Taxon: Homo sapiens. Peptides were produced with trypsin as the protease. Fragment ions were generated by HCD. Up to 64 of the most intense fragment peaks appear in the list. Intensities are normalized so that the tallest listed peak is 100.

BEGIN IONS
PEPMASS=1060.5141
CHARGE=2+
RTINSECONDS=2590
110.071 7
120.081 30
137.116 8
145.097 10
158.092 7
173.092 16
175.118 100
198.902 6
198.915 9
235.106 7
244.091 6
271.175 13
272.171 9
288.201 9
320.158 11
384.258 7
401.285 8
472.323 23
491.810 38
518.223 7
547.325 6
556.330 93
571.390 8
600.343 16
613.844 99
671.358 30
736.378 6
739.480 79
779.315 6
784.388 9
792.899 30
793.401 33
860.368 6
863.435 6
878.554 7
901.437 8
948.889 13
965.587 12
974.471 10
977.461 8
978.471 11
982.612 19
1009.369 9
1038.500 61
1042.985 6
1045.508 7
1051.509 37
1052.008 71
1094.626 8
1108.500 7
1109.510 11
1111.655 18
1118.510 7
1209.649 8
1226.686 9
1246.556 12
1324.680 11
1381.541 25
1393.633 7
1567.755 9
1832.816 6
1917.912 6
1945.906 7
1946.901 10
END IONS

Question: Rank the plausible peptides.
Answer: TAFSENEDDESRPAVALIR (99%)

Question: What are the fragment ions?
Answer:
F immonium 120.081
a2 145.097
y1-NH3 158.092
b2 173.092
y1 175.118
internal FS 235.106
internal EN 244.091
y2-NH3 271.175
y2 288.201
b3 320.158
y3-NH3 384.258
y3 401.285
y4 472.323
y9(2+) 491.810
b5-H2O 518.223
y10-H2O(2+) 547.325
y10(2+) 556.330
y5 571.390
y11(2+) 613.844
y12(2+) 671.358
y7 739.480
b7 779.315
y14-NH3(2+) 784.388
y14(2+) 792.899
y14(2+) iso1 793.401
b16(2+) 860.368
y8-NH3 878.554
y9-NH3 965.587
y17(2+) 974.471
y9 982.612
b9 1009.369
parent-H2O(2+) 1051.509
parent-NH3(2+) 1052.008
y10-NH3 1094.626
y10 1111.655
y11-NH3 1209.649
y11 1226.686
y12-NH3 1324.680
b12 1381.541
y14-NH3 1567.755
b17 1832.816
a18 1917.912
b18 1945.906
b18 iso1 1946.901

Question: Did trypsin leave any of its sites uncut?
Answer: Count: 0.

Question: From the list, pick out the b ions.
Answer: b2, b3, b7, b9, b12, b16, b17 and b18.